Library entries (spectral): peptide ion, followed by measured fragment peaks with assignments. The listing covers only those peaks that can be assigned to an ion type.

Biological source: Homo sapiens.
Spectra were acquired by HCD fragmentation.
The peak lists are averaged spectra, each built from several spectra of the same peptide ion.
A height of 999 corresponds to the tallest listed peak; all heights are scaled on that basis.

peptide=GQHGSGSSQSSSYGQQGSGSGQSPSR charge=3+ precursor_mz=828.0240
136.075 262 imm(Y)
175.119 96 y1
186.087 121 b2
216.098 32 int. SQ
305.136 46 b3-H2O
342.178 30 y3-NH3
349.151 32 int. YGQ
359.204 361 y3
380.168 20 b4
446.236 326 y4
467.199 25 b5
515.239 55 y11-H2O++
574.295 25 y5
579.268 35 y12-H2O++
611.253 37 b7
631.316 228 y6
698.290 25 b8
718.348 144 y7
775.369 432 y8
808.335 44 b9-H2O
826.344 100 b9
862.401 304 y9
901.410 38 y10-H2O
913.374 44 b10
919.423 999 y10
1000.411 30 b11
1030.456 156 y11-NH3
1047.481 358 y11
1069.429 102 b12-H2O
1087.441 63 b12
1215.527 42 y13-NH3
1232.555 247 y13
1250.502 53 b13
Match probability: 0.99

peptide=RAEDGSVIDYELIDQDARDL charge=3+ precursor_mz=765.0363
293.112 70 int. YE
472.221 193 b4
474.266 388 y4
589.297 125 y5
715.335 536 b7
717.348 311 y6
828.417 239 b8
832.377 927 y7
943.449 999 b9
945.464 716 y8
1058.545 302 y9
1187.592 71 y10
1235.554 588 b11
1348.620 144 b12
Match probability: 0.99

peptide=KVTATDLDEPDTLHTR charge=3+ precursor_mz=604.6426
173.091 345 int. TA
175.118 494 y1
201.122 234 int. VT
213.086 227 int. PD
276.167 226 y2
413.225 528 y3
420.220 299 y7++
616.330 215 b6
627.357 586 y5
742.382 411 y6
839.438 999 y7
844.436 359 b8
1083.513 207 y9
Match probability: 0.99